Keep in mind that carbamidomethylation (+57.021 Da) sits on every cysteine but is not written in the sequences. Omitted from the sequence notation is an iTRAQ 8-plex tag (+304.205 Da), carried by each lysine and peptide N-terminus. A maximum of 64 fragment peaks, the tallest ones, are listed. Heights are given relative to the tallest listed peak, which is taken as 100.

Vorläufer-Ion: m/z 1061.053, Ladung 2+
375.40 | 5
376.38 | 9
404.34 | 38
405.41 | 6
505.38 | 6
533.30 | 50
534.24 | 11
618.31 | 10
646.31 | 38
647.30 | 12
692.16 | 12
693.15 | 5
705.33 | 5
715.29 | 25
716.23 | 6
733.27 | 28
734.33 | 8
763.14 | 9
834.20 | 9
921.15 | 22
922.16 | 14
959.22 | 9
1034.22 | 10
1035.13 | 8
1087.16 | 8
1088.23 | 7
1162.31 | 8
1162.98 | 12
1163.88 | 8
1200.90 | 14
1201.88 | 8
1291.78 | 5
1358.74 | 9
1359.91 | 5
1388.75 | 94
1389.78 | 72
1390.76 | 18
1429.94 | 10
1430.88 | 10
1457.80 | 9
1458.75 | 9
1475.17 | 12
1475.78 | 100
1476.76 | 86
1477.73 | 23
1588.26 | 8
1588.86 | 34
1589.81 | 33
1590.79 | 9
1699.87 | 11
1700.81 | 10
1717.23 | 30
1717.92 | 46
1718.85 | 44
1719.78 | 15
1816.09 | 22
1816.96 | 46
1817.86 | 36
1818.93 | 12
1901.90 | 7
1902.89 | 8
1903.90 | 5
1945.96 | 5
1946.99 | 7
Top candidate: VEISPEQLSAASTEAER
Assignment confidence: almost certain, 99%
Mods: only the fixed ones
Formula: C82[13C]7H149N24[15N]O34
Theoretical neutral mass: 2120.0904 Da
Explained intensity: 70%
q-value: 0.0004
Neutral mass: 2120.091 Da
Annotation:
y3	375.40
a1	376.38
b1	404.34
b1+i	405.41
a2	505.38
b2	533.30
b2+i	534.24
a3	618.31
b3 or y12^2	646.31
y6	692.16
y6+i	693.15
a4	705.33
b4-H2O	715.29
b4-H2O+i	716.23
b4	733.27
b4+i	734.33
y7	763.14
y8	834.20
b8	1200.90
b8+i	1201.88
y12	1291.78
b10	1358.74
b10+i	1359.91
y13	1388.75
y13+i	1389.78
b11	1429.94
b11+i	1430.88
y14-H2O	1457.80
y14-NH3	1458.75
y14	1475.78
y14+i	1476.76
y15	1588.86
y15+i	1589.81
y16-H2O	1699.87
y16-H2O+i	1700.81
y16	1717.92
y16+i	1718.85

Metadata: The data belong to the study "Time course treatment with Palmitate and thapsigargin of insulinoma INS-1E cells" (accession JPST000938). Sample organism: Rattus rattus. Sample details: material: INS-1E insulinoma cells; strain: INS-1E. Proteolytic enzyme: trypsin. Acquired on LTQ Orbitrap Velos with CID. Fragment tolerance: 0.5 m/z.